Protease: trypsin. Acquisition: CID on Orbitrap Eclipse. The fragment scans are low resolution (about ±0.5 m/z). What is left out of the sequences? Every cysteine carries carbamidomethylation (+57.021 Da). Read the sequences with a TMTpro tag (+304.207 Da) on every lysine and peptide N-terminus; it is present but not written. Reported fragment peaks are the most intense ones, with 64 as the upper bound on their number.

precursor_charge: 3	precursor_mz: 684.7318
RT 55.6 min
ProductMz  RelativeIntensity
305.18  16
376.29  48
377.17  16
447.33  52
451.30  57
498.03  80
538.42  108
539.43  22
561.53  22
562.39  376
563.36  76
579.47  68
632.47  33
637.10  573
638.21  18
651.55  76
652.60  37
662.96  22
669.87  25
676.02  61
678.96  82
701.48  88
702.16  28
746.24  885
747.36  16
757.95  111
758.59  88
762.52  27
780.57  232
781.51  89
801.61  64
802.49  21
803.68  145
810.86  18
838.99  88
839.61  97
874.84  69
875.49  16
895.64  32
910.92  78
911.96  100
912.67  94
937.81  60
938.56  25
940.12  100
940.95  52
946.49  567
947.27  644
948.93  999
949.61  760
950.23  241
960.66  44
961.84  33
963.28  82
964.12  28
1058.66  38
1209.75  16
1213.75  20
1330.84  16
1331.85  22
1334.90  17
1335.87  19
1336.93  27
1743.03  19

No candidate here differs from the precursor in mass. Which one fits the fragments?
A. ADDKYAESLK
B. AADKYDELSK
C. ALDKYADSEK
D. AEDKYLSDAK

Selected: B, AADKYDELSK.

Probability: 0.99
Identified fragments: 376.29 (b1); 377.17 (b1 13C); 447.33 (b2); 451.30 (y1); 498.03 (b4++ or y7+++); 538.42 (y2); 539.43 (y2 13C); 562.39 (b3); 563.36 (b3 13C); 579.47 (b5++); 637.10 (b6++); 651.55 (y3); 652.60 (y3 13C); 678.96 (prec-H2O+++); 701.48 (b7++); 746.24 (y7++); 757.95 (b8++); 762.52 (y4-H2O); 780.57 (y4); 781.51 (y4 13C); 801.61 (b9++); 803.68 (y8++); 838.99 (y9++); 895.64 (y5); 1058.66 (y6)